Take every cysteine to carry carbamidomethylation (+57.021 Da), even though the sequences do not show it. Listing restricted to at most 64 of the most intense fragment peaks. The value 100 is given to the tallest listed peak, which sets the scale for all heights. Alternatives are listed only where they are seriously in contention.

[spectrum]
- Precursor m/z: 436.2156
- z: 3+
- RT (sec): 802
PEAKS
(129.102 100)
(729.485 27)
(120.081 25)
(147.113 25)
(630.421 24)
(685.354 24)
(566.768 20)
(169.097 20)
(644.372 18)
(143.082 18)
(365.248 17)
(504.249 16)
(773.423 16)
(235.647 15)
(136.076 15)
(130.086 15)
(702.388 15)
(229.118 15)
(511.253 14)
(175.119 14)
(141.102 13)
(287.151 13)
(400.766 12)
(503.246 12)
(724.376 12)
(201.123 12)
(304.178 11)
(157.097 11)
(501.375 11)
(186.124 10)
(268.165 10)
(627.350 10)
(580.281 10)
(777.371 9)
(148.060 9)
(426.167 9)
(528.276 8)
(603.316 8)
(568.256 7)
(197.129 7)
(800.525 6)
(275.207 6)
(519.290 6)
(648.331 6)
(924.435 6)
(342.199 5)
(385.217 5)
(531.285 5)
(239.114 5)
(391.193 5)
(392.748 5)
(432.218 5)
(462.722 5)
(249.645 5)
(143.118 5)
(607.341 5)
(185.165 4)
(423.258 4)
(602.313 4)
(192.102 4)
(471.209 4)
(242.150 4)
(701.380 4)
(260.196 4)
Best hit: GVEPFEEKTDR
Conf.: 99%
Molecular formula: C56H87N15O21; Precursor mass error: +3.7 ppm; Precursor neutral mass: 1305.625 Da
Ions assigned: 129.102 a2, 120.081 imm(F), 566.768 b10 2+, 511.253 y8 2+, 175.119 y1, 157.097 b2, 777.371 y6, 519.290 y4, 648.331 y5, 924.435 y7, 391.193 y3, 462.722 y7 2+
Likely also present: AAVELIKK (2+, m/z 436.28): 143.082 b2, 147.113 y1, 242.150 b3, 275.207 y2, 501.375 y4, 630.421 y5, 729.485 y6, 800.525 y7

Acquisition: Protein digestion was performed with trypsin. Fragmentation by HCD.